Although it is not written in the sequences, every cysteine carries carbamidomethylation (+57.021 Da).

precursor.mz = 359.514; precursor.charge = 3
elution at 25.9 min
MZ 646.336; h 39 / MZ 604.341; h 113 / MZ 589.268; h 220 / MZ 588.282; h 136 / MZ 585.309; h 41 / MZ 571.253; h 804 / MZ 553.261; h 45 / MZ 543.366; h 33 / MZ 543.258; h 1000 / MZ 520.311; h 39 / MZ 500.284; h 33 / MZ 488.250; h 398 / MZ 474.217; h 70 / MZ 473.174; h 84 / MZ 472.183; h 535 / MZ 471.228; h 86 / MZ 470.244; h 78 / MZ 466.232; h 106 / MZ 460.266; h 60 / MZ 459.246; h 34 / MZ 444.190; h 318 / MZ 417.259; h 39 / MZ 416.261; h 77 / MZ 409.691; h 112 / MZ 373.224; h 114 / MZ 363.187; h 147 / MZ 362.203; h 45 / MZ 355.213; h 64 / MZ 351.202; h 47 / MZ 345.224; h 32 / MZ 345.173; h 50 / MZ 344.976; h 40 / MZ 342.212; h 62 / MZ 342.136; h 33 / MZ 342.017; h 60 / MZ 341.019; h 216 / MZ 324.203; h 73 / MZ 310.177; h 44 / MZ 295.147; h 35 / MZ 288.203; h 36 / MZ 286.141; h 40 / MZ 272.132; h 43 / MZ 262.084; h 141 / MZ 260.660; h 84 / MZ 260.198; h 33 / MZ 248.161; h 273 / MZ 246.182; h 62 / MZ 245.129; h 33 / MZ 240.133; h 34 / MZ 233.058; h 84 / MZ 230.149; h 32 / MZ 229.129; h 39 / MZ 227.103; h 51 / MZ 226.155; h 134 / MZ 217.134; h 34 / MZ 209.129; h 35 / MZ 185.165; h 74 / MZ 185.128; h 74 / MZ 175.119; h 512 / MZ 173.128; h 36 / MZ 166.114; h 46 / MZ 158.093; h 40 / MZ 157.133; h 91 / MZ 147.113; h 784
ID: KPFDPEN[+0.9840]TK
ID confidence: secure
Modified residues: deamidation on N7 | Chemical formula: C48H73N11O17 | Calculated monoisotopic mass: 1075.5186 Da | Intensity explained: 28% | Bonds covered: 7 of 8 | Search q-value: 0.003 | Protein's organism: Mus musculus | Neutral mass: 1075.520 Da
Fragment annotation: y1 at 147.113 | b2-17 at 209.129 | b2 at 226.155 | y2-18 at 230.149 | y2 at 248.161 | y5-18^2 at 286.141 | y5^2 at 295.147 | y3-18 at 345.173 | b3-18 at 355.213 | y3 at 363.187 | b3 at 373.224 | b4-18 at 470.244 | b4-17 at 471.228 | y4-18 at 474.217 | b4 at 488.250 | b5 at 585.309

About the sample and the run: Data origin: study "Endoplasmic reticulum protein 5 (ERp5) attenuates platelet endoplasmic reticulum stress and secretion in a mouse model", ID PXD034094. Sample source (organism): Mus musculus. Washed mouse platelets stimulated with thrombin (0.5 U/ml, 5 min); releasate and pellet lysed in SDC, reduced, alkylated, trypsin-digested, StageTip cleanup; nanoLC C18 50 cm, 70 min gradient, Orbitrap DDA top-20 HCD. Conditions of this sample: genotype: wild type; material: platelet releasate; treatment: thrombin 0.5 U/ml; time: 5 min; sex: male. Digestion protease: trypsin. How were the spectra acquired? On Q Exactive HF, using HCD.